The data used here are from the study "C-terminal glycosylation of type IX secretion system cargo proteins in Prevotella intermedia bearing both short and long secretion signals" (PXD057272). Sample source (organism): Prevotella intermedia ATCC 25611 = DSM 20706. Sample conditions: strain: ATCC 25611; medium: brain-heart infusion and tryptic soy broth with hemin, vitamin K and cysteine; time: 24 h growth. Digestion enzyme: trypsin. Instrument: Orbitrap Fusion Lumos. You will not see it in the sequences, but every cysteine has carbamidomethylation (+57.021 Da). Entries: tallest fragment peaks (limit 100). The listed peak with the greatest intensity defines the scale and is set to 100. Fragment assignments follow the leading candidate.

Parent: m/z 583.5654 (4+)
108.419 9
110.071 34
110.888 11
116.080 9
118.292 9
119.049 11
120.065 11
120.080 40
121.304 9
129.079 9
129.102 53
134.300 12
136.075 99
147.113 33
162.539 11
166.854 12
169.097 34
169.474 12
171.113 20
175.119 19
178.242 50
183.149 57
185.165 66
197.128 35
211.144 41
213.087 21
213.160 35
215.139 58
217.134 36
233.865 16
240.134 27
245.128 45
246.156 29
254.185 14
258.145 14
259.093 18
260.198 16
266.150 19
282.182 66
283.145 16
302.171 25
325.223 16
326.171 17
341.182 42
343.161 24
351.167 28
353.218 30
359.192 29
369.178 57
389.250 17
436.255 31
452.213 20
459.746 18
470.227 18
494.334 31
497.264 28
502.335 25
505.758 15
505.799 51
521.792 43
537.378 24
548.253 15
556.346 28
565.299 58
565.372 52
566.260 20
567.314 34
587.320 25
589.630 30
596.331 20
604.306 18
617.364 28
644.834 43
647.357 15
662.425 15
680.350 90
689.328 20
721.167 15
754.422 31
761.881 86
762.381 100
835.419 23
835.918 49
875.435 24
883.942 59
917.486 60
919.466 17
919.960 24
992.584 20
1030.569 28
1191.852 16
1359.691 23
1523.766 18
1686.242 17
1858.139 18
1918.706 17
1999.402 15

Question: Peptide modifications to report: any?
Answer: Yes, record methylation on E12.

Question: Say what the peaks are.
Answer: imm H at 110.071, imm F at 120.080, y1-18 at 129.102, imm Y at 136.075, y1 at 147.113, a2 at 185.165, b2 at 213.160, APL internal at 282.182, DLGG internal at 343.161, APLA internal at 353.218, y4 at 389.250, b5 at 494.334, y5 at 502.335, a6 at 537.378, b6 at 565.372, y10^2+ at 587.320, y15^3+ at 589.630, y6 at 617.364, y11^2+ at 644.834, b7 at 662.425, y12^2+ at 680.350, y7 at 754.422, y13^2+ at 761.881, y13^2+ M+1 at 762.381, y14^2+ at 835.419, y15-17^2+ at 875.435, y15^2+ at 883.942, y8 at 917.486, y16^2+ at 919.466, y16^2+ M+1 at 919.960, y9 at 1030.569, y12 at 1359.691

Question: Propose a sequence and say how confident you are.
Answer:
1. LVAPLAPFYADE[Methyl]LYHDLGGKK: 85%

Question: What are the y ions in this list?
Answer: y1, y4, y5, y6, y7, y8, y9, y10, y11, y12, y13, y14, y15 and y16.

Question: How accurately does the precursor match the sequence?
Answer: The calculated m/z comes out at 583.5650, for an error of +0.6 ppm.

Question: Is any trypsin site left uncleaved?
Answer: 1 in total, after K20.